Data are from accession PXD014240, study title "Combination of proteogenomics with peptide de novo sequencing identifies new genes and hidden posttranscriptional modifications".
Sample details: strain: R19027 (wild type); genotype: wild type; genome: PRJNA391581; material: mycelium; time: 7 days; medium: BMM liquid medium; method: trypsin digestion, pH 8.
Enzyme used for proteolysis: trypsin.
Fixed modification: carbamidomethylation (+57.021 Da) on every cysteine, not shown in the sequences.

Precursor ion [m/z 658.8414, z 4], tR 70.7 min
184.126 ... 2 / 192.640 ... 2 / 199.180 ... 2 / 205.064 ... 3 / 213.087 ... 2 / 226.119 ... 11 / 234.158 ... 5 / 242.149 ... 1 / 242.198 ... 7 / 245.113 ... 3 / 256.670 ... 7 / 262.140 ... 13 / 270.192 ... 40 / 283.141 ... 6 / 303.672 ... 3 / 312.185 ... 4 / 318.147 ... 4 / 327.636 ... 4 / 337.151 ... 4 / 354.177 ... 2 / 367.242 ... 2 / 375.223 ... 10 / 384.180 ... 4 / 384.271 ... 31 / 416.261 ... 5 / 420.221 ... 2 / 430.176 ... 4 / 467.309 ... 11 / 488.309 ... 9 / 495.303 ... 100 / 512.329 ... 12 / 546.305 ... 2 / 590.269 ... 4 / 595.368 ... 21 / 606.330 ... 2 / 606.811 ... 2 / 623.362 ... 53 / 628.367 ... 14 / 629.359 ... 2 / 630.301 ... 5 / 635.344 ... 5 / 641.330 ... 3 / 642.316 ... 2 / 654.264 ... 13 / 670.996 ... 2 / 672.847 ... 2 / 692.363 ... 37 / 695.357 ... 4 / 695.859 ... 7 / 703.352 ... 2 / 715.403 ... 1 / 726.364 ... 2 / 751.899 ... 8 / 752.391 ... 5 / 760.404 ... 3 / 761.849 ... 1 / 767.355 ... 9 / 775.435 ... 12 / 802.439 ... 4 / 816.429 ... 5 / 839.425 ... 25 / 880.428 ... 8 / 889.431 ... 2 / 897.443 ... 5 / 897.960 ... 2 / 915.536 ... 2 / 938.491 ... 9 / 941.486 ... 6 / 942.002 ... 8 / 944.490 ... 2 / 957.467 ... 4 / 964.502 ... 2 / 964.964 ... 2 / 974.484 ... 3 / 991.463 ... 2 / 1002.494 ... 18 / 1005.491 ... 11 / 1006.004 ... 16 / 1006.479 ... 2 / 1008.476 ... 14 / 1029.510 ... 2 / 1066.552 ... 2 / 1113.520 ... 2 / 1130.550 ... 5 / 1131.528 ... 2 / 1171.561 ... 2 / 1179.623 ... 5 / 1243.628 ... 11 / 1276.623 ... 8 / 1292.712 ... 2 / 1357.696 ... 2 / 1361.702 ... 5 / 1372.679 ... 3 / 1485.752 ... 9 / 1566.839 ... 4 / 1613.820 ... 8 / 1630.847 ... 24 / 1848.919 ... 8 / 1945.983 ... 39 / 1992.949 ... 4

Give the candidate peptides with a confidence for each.
RLPQQPGQM[Oxidation]SHILQYFGM[Oxidation]LLDK
Est. probability: 0.99

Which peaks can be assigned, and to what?
b3(2+) 184.13, internal-GM[Oxidation] 205.06, internal-PQ 226.12, internal-LQ 242.15, a2 242.20, y2-NH3 245.11, y2 262.14, b2 270.19, internal-QPG 283.14, b5-NH3(2+) 303.67, b5(2+) 312.19, internal-GM[Oxidation]L 318.15, internal-PQQ 354.18, b3 367.24, y3 375.22, y7(2+) 420.22, internal-PGQM[Oxidation] 430.18, a4 467.31, y4 488.31, b4 495.30, a5 595.37, b5-NH3 606.33, b5 623.36, y6-CH4SO 628.37, b11-NH3(2+) 630.30, y5 635.34, internal-PGQM[Oxidation]SH 654.26, y6 692.36, b12(2+) 695.36, b13(2+) 751.90, b7-NH3 760.40, y7-CH4SO 775.44, y7 839.43, y8-CH4SO 938.49, y8 1002.49, y17(2+) 1005.49, y9-CH4SO 1066.55, y9-NH3 1113.52, y9 1130.55, y10 1243.63, b11 1276.62, b12-NH3 1372.68, b13-NH3 1485.75, b14-CH4SO 1566.84, b14-NH3 1613.82, b14 1630.85, y16-CH4SO 1848.92, y17-CH4SO 1945.98, y17-NH3 1992.95

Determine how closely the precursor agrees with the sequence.
The calculated m/z equals 658.8398; accordingly, the error equals +2.4 ppm.

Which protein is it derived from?
Clathrin heavy chain (SMACR_05963, A0A8S8ZQY1), residues 406 to 427.